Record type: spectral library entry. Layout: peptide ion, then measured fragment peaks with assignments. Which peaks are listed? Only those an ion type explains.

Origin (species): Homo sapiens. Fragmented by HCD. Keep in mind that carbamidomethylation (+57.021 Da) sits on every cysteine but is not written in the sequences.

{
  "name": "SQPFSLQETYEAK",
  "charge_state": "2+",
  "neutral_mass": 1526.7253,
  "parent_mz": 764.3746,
  "peak_list": [[120.082, 5, "F immonium"], [129.103, 10, "y1-H2O"], [130.087, 2, "y1-NH3"], [136.076, 3, "Y immonium"], [147.114, 6, "y1"], [188.104, 3, "a2"], [199.072, 11, "b2-NH3"], [216.099, 45, "b2"], [217.134, 29, "internal PF-CO"], [218.152, 11, "y2"], [245.129, 18, "internal PF"], [313.152, 2, "b3"], [314.150, 2, "internal PFS-H2O"], [329.184, 5, "y3-H2O"], [332.161, 13, "internal PFS"], [347.195, 3, "y3"], [510.259, 6, "y4"], [573.304, 5, "internal PFSLQ"], [608.303, 2, "y10++"], [611.305, 9, "y5"], [647.821, 8, "y11-H2O++"], [648.318, 8, "y11-NH3++"], [656.827, 100, "y11++"], [740.348, 11, "y6"], [755.870, 2, "precursor-NH3++"], [851.388, 6, "y7-NH3"], [868.408, 24, "y7"], [981.488, 12, "y8"], [1068.523, 50, "y9"], [1215.598, 14, "y10"], [1312.648, 85, "y11"]]
}
ID confidence: 99%

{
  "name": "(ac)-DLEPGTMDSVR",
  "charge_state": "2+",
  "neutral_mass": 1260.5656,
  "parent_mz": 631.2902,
  "peak_list": [[102.055, 15, "E immonium"], [104.052, 1, "M immonium"], [127.087, 5, "internal PG-CO"], [130.050, 3, "a1"], [131.081, 2, "internal GT-CO"], [155.081, 10, "internal PG"], [158.092, 1, "y1-NH3"], [159.076, 2, "internal GT"], [175.119, 20, "y1"], [243.133, 24, "a2"], [256.129, 5, "internal PGT"], [271.128, 32, "b2"], [274.186, 2, "y2"], [361.219, 24, "y3"], [387.168, 2, "internal PGTM"], [400.170, 3, "b3"], [422.701, 12, "y8-H2O++"], [431.706, 23, "y8++"], [476.246, 12, "y4"], [502.196, 6, "internal PGTMD"], [607.282, 7, "y5"], [708.332, 11, "y6"], [765.357, 23, "y7"], [844.390, 5, "y8-H2O"], [845.381, 4, "y8-NH3"], [862.406, 100, "y8"]]
}
ID confidence: 99%

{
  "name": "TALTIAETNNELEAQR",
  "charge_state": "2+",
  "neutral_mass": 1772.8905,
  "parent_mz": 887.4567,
  "peak_list": [[145.099, 17, "a2"], [173.094, 38, "b2"], [175.121, 13, "y1"], [187.146, 11, "internal LT-CO"], [197.131, 8, "internal LT-H2O"], [200.105, 2, "internal AQ"], [201.090, 2, "internal AE"], [215.142, 17, "internal LT"], [268.170, 13, "b3-H2O"], [286.150, 2, "y2-NH3"], [286.180, 28, "b3"], [303.180, 10, "y2"], [314.175, 2, "internal IAE"], [369.218, 65, "b4-H2O"], [374.219, 24, "y3"], [387.228, 31, "b4"], [399.266, 2, "internal ALTI"], [415.227, 3, "internal TIAE"], [482.304, 24, "b5-H2O"], [485.251, 2, "y4-H2O"], [500.312, 3, "b5"], [503.265, 17, "y4"], [553.343, 9, "b6-H2O"], [571.353, 3, "b6"], [616.345, 17, "y5"], [682.391, 2, "b7-H2O"], [745.394, 9, "y6"], [859.441, 10, "y7"], [956.457, 3, "y8-NH3"], [973.479, 26, "y8"], [1057.516, 6, "y9-NH3"], [1074.530, 45, "y9"], [1185.561, 7, "y10-H2O"], [1203.575, 48, "y10"], [1256.604, 6, "y11-H2O"], [1274.611, 100, "y11"], [1387.703, 26, "y12"], [1488.742, 19, "y13"]]
}
ID confidence: 99%

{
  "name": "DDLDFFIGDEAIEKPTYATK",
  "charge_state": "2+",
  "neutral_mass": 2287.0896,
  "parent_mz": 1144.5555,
  "peak_list": [[201.087, 5, "internal EA"], [229.117, 7, "internal DL"], [231.063, 13, "b2"], [240.133, 4, "internal EK-H2O"], [248.161, 8, "y2"], [258.145, 6, "internal EK"], [286.140, 5, "internal IGD"], [295.142, 6, "internal FF"], [319.197, 6, "y3"], [344.146, 9, "b3"], [373.137, 9, "internal GDEA"], [410.170, 10, "internal DFF"], [433.211, 6, "internal FIGD"], [459.172, 54, "b4"], [482.258, 9, "y4"], [491.217, 6, "internal DLDF"], [578.245, 7, "a5"], [606.244, 37, "b5"], [662.356, 7, "y6-H2O"], [680.361, 84, "y6"], [753.307, 58, "b6"], [768.400, 10, "y14++"], [808.451, 32, "y7"], [841.941, 9, "y15++"], [915.476, 9, "y16++"], [937.493, 22, "y8"], [972.976, 9, "y17++"], [1050.583, 23, "y9"], [1121.615, 27, "y10"], [1250.668, 22, "y11"], [1365.707, 9, "y12"], [1422.715, 100, "y13"], [1535.794, 43, "y14"], [1682.852, 23, "y15"]]
}
ID confidence: 99%